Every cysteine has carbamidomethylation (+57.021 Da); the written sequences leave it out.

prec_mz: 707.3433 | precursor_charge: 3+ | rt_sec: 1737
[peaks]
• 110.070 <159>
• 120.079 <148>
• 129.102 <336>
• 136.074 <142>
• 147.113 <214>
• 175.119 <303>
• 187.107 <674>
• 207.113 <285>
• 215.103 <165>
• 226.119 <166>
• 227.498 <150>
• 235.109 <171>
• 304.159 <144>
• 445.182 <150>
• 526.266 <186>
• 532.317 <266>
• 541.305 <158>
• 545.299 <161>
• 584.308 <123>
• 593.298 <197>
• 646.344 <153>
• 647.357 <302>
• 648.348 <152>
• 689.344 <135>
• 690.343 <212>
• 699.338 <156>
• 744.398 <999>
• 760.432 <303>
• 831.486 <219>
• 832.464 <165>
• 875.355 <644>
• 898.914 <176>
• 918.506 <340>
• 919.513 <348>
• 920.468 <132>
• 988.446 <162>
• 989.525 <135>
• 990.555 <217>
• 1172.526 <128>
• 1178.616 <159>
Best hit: DVSCGNPPQVENAIIHNQK, very likely, 90%
Chemical formula: C88H142N28O31S; Precursor mass error: -1.7 ppm; Matched intensity: 32%; Bonds covered: 5 of 18; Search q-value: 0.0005; Taxon: Bos taurus; Residues the ladder does not order: D1-V2, S3-N6, Q9-I15, H16-Q18
Peak annotations:
ion	m/z
y13^2	744.398
a2	187.107
y1-H2O	129.102
y11^2	647.357
y1	147.113
y4	526.266
b2	215.103
Imm-H	110.070

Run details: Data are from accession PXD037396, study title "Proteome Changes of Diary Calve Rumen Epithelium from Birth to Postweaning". Organism: Bos taurus. The sample: strain: Holstein; material: rumen epithelium. The digest was prepared with trypsin. Acquired on Q Exactive HF with HCD.